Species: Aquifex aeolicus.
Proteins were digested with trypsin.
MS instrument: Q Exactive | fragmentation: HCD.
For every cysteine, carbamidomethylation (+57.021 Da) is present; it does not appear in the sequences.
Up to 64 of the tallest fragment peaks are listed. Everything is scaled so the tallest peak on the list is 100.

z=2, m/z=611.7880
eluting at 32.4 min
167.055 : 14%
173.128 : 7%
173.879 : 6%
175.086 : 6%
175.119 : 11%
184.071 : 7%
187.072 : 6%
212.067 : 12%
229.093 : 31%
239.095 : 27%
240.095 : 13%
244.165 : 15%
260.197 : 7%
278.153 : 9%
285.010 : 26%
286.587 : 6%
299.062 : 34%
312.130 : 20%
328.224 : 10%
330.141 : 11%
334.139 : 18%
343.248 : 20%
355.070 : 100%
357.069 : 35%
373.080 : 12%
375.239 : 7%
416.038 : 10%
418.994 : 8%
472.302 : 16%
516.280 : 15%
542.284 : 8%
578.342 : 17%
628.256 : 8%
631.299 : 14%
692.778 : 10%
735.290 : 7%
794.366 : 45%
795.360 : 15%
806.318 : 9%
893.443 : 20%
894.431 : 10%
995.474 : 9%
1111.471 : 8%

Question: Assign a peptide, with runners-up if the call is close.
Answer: NNTVYDTGNPK 0.99

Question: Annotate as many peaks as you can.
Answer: 794.366 -> y7+ | 229.093 -> b2+ | 893.443 -> y8+ | 312.130 -> b3-H2O+ | 244.165 -> y2+ | 516.280 -> y5+ | 631.299 -> y6+ | 212.067 -> b2-NH3+ | 330.141 -> b3+